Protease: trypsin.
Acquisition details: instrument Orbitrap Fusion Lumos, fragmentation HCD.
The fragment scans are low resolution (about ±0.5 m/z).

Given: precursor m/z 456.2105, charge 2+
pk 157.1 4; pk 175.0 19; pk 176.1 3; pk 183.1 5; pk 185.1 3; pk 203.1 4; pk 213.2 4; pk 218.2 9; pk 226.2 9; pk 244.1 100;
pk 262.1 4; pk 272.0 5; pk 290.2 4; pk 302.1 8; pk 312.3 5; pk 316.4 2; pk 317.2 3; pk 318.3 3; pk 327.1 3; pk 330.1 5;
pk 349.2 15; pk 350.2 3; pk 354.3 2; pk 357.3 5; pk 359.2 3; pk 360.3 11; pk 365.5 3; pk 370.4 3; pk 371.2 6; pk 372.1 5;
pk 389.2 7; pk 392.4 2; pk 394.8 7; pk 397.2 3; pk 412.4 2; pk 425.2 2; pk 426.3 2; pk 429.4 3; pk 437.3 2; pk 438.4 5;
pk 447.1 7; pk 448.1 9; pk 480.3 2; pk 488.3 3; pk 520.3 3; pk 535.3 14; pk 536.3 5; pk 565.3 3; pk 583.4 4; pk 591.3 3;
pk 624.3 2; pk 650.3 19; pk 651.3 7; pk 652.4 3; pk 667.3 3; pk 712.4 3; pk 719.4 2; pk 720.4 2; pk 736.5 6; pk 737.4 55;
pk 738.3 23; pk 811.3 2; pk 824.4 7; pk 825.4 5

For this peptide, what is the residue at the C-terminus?
It is lysine (K).

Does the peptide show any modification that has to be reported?
The answer is no.

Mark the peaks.
218.2 (y(2) +AK), 349.2 (y(3) +M), 535.3 (y(5) +SV), 650.3 (y(6) +D), 737.4 (y(7) +S), 824.4 (y(8) +S), 175.0 (b(2) +SS), 262.1 (b(3) +S), 719.4 (y(7)-H2O), 360.3 (y(7)-H2O++), 157.1 (b(2)-H2O), 244.1 (b(3)-H2O), 350.2 (y(3) iso1), 536.3 (y(5) iso1), 651.3 (y(6) iso1), 738.3 (y(7) iso1)

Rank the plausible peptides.
SSSDSVMAK (firm)